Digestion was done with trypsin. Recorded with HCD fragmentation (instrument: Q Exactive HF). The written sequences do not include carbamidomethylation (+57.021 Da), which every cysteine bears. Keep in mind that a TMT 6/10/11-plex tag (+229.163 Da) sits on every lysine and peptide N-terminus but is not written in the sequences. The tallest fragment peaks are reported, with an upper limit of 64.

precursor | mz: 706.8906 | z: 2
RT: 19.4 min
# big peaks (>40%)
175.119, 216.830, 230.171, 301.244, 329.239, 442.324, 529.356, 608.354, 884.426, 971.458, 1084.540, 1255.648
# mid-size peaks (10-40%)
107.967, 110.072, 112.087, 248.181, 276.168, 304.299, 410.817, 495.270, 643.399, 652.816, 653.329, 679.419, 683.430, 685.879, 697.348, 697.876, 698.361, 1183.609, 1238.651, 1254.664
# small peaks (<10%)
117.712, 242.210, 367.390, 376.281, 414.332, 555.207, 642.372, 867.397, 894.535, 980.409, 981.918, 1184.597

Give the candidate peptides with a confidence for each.
VISPGPNSQER
Assignment confidence: confident

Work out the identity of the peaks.
immonium R-NH3 112.087, y1 175.119, tag ion 230.171, a1 301.244, b1 329.239, a2 414.332, b2 442.324, b3 529.356, b5 683.430, y8-NH3 867.397, y8 884.426, b7 894.535, y9 971.458, y10 1084.540, b10 1238.651

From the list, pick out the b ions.
b1, b2, b3, b5, b7 and b10.

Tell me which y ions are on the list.
y1, y8, y9 and y10.

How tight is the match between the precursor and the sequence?
The m/z should be 706.8884 in theory, so the error is +3.1 ppm.